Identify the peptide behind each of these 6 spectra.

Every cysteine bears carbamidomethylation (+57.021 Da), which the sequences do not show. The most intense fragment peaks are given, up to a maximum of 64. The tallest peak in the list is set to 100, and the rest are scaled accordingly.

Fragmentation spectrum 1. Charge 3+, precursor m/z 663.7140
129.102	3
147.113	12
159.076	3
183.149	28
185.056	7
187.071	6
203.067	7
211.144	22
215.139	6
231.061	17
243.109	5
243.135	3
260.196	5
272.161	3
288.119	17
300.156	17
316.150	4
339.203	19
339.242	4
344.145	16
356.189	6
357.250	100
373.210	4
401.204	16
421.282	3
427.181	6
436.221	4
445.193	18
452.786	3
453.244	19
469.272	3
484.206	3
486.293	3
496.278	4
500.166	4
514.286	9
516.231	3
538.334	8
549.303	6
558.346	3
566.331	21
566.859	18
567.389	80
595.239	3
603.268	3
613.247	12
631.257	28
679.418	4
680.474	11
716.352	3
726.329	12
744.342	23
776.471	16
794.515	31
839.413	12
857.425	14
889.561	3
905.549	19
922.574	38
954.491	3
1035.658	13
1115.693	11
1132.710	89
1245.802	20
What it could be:
- DDLTGEILPIQNIPIPLK [99%]
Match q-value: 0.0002
Identified fragments:
129.102	3 y1-H2O+
147.113	12 y1+
159.076	3 internal-TG
183.149	28 internal-LP-CO
185.056	7 unassigned
187.071	6 internal-GE
203.067	7 a2+
211.144	22 internal-LP
215.139	6 internal-LT
231.061	17 b2+
243.109	5 internal-QN
243.135	3 internal-EI
260.196	5 y2+
272.161	3 internal-LTG
288.119	17 internal-TGE
300.156	17 internal-GEI
316.150	4 a3+
339.203	19 internal-PIQ
339.242	4 y3-H2O+
344.145	16 b3+
356.189	6 unassigned
357.250	100 y3+
373.210	4 unassigned
401.204	16 internal-LTGE
421.282	3 internal-IPIP
427.181	6 b4-H2O+
436.221	4 unassigned
445.193	18 b4+
452.786	3 unassigned
453.244	19 internal-PIQN
469.272	3 unassigned
484.206	3 b5-H2O+
486.293	3 unassigned
496.278	4 unassigned
500.166	4 unassigned
514.286	9 unassigned
516.231	3 unassigned
538.334	8 unassigned
549.303	6 unassigned
558.346	3 y10-NH3++
566.331	21 internal-PIQNI
566.859	18 y10++
567.389	80 y5+
595.239	3 unassigned
603.268	3 unassigned
613.247	12 b6-H2O+
631.257	28 b6+
679.418	4 unassigned
680.474	11 y6+
716.352	3 unassigned
726.329	12 b7-H2O+
744.342	23 b7+
776.471	16 unassigned
794.515	31 y7+
839.413	12 b8-H2O+
857.425	14 b8+
889.561	3 unassigned
905.549	19 y8-NH3+
922.574	38 y8+
954.491	3 unassigned
1035.658	13 y9+
1115.693	11 y10-NH3+
1132.710	89 y10+
1245.802	20 y11+

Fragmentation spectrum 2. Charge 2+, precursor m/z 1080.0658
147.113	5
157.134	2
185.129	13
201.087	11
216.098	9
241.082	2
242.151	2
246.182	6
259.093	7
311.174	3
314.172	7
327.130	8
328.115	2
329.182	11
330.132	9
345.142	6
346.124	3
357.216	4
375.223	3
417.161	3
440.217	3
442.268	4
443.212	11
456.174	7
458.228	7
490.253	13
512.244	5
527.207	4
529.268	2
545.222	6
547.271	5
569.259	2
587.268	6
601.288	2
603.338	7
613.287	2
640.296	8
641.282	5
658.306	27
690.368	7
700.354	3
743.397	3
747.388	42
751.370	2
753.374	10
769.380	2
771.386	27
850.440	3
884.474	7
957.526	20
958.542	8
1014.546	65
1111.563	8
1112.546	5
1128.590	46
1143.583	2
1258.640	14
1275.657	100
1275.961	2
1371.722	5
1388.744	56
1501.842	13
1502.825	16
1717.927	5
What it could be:
- IAEESQLIFNGPIGSLDEVK [99%]
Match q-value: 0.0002
Identified fragments:
147.113	5 y1+
157.134	2 a2+
185.129	13 b2+
201.087	11 internal-AE
216.098	9 internal-SQ
241.082	2 internal-EE-H2O
242.151	2 internal-QL
246.182	6 y2+
259.093	7 internal-EE
311.174	3 internal-SQL-H2O
314.172	7 b3+
327.130	8 internal-ESQ-H2O
328.115	2 internal-EES-H2O
329.182	11 internal-SQL
330.132	9 internal-AEE
345.142	6 internal-ESQ
346.124	3 internal-EES
357.216	4 y3-H2O+
375.223	3 y3+
417.161	3 internal-AEES
440.217	3 unassigned
442.268	4 internal-SQLI
443.212	11 b4+
456.174	7 unassigned
458.228	7 internal-ESQL
490.253	13 y4+
512.244	5 unassigned
527.207	4 unassigned
529.268	2 unassigned
545.222	6 unassigned
547.271	5 unassigned
569.259	2 unassigned
587.268	6 unassigned
601.288	2 unassigned
603.338	7 y5+
613.287	2 unassigned
640.296	8 b6-H2O+
641.282	5 b6-NH3+
658.306	27 b6+
690.368	7 y6+
700.354	3 unassigned
743.397	3 a7+
747.388	42 y7+
751.370	2 unassigned
753.374	10 b7-H2O+
769.380	2 unassigned
771.386	27 b7+
850.440	3 y16-NH3++
884.474	7 b8+
957.526	20 y9+
958.542	8 unassigned
1014.546	65 y10+
1111.563	8 y11-NH3+
1112.546	5 unassigned
1128.590	46 y11+
1143.583	2 unassigned
1258.640	14 y12-NH3+
1275.657	100 y12+
1275.961	2 unassigned
1371.722	5 y13-NH3+
1388.744	56 y13+
1501.842	13 y14+
1502.825	16 unassigned
1717.927	5 unassigned

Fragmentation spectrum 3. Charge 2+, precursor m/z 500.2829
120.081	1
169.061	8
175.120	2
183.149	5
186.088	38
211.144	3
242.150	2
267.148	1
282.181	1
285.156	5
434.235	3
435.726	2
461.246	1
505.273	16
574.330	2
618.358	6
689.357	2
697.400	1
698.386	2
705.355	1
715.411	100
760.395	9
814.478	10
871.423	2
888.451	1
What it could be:
- GQVPIATASR [99%]
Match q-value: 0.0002
Identified fragments:
120.081	1 unassigned
169.061	8 b2-NH3+
175.120	2 y1+
183.149	5 internal-PI-CO
186.088	38 b2+
211.144	3 internal-PI
242.150	2 unassigned
267.148	1 b3-H2O+
282.181	1 internal-PIA
285.156	5 b3+
434.235	3 y4+
435.726	2 unassigned
461.246	1 unassigned
505.273	16 y5+
574.330	2 unassigned
618.358	6 y6+
689.357	2 unassigned
697.400	1 y7-H2O+
698.386	2 y7-NH3+
705.355	1 unassigned
715.411	100 y7+
760.395	9 unassigned
814.478	10 y8+
871.423	2 unassigned
888.451	1 unassigned

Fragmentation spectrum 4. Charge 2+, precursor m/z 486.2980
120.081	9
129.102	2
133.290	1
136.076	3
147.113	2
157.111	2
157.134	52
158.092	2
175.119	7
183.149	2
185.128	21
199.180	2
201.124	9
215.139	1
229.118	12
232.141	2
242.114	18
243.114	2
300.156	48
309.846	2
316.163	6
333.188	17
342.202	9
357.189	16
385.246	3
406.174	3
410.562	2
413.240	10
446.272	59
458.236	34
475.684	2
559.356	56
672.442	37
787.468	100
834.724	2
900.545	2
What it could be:
- ALDLLITGR [99%]
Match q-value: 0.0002
Identified fragments:
120.081	9 unassigned
129.102	2 unassigned
133.290	1 unassigned
136.076	3 unassigned
147.113	2 unassigned
157.111	2 unassigned
157.134	52 a2+
158.092	2 y1-NH3+
175.119	7 y1+
183.149	2 unassigned
185.128	21 b2+
199.180	2 unassigned
201.124	9 internal-LD-CO
215.139	1 internal-IT
229.118	12 internal-LD
232.141	2 y2+
242.114	18 unassigned
243.114	2 unassigned
300.156	48 b3+
309.846	2 unassigned
316.163	6 y3-NH3+
333.188	17 y3+
342.202	9 internal-LDL
357.189	16 unassigned
385.246	3 a4+
406.174	3 unassigned
410.562	2 unassigned
413.240	10 b4+
446.272	59 y4+
458.236	34 unassigned
475.684	2 unassigned
559.356	56 y5+
672.442	37 y6+
787.468	100 y7+
834.724	2 unassigned
900.545	2 y8+

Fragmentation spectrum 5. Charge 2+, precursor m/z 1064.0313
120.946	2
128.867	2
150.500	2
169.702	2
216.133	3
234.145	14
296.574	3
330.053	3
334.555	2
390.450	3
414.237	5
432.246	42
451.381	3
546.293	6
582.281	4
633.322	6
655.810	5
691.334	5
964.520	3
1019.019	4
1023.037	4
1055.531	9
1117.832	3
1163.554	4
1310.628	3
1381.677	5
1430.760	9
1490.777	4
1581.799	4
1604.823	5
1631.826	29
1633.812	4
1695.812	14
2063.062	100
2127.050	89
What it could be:
- M[Oxidation]GTYNDRPVIFALSNPTSK [90%]
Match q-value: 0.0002
Identified fragments:
120.946	2 unassigned
128.867	2 unassigned
150.500	2 unassigned
169.702	2 unassigned
216.133	3 y2-H2O+
234.145	14 y2+
296.574	3 unassigned
330.053	3 unassigned
334.555	2 unassigned
390.450	3 unassigned
414.237	5 y4-H2O+
432.246	42 y4+
451.381	3 unassigned
546.293	6 y5+
582.281	4 b10++
633.322	6 y6+
655.810	5 b11++
691.334	5 b12++
964.520	3 y9+
1019.019	4 unassigned
1023.037	4 unassigned
1055.531	9 parent-NH3++
1117.832	3 unassigned
1163.554	4 b10+
1310.628	3 b11+
1381.677	5 b12+
1430.760	9 unassigned
1490.777	4 unassigned
1581.799	4 b14+
1604.823	5 unassigned
1631.826	29 b15-CH4SO+
1633.812	4 unassigned
1695.812	14 b15+
2063.062	100 unassigned
2127.050	89 parent+

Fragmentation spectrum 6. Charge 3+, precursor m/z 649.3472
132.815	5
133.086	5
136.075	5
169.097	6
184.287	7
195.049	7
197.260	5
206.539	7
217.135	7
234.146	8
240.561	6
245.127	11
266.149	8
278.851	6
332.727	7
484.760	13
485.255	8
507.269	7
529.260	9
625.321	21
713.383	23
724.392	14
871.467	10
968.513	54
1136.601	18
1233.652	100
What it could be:
- LSAEQLAPPAPFVYVESK [90%]
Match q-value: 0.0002
Identified fragments:
132.815	5 unassigned
133.086	5 unassigned
136.075	5 imm Y
169.097	6 internal-AP
184.287	7 unassigned
195.049	7 unassigned
197.260	5 unassigned
206.539	7 unassigned
217.135	7 internal-PF-CO
234.146	8 y2+
240.561	6 unassigned
245.127	11 internal-PF
266.149	8 internal-APP
278.851	6 unassigned
332.727	7 unassigned
484.760	13 y8++
485.255	8 unassigned
507.269	7 unassigned
529.260	9 b5+
625.321	21 y5+
713.383	23 b7+
724.392	14 y6+
871.467	10 y7+
968.513	54 y8+
1136.601	18 y10+
1233.652	100 y11+

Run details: Organisms in this study: Spodoptera frugiperda and Trichoplusia ni. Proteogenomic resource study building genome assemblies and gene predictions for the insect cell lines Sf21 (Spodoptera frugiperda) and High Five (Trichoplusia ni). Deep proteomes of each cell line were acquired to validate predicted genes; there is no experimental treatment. Proteolytic enzyme: trypsin. Peaks come from MaxQuant's processed lists, in which most multiply charged fragments are given as 1+.